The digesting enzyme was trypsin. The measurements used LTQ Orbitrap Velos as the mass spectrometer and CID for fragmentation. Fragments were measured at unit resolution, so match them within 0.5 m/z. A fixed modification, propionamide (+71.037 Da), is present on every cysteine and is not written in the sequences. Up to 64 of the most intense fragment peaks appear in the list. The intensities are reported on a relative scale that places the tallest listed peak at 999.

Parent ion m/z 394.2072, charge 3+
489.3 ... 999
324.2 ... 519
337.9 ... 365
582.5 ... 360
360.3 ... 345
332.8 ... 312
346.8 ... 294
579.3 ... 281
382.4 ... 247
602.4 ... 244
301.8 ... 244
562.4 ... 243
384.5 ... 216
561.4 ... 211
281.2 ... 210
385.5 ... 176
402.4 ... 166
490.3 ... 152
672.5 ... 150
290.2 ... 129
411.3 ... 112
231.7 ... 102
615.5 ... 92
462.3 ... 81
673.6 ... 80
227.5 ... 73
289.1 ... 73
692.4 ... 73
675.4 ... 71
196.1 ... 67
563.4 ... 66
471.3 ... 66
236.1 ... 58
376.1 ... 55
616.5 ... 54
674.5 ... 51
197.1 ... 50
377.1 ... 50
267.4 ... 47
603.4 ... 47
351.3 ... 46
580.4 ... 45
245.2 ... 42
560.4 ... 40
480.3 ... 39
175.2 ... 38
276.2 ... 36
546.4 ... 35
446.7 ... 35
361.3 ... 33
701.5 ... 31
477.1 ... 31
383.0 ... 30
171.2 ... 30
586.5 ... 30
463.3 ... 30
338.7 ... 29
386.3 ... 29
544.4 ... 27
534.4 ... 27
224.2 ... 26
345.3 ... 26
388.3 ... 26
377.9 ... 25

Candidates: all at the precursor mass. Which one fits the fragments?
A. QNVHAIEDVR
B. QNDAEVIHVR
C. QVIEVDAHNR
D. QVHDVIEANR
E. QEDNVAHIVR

D, that is, QVHDVIEANR. A count of matched b and y ions gives 2 for A, 3 for B, 4 for C, 17 for D and 3 for E.

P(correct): 0.99
Peak labels:
mz,ion
175.2,y1
281.2,b5-H2O 2+
289.1,y2
290.2,b5 2+
301.8,y5 2+
337.9,b6-H2O 2+
346.8,b6 2+
360.3,y3
361.3,y3 isotope
402.4,b7-H2O 2+
411.3,b7 2+
462.3,b4-H2O
471.3,y4-H2O
480.3,b4
489.3,y4
490.3,y4 isotope
561.4,b5-H2O
579.3,b5
580.4,b5 isotope
602.4,y5
603.4,y5 isotope
692.4,b6
701.5,y6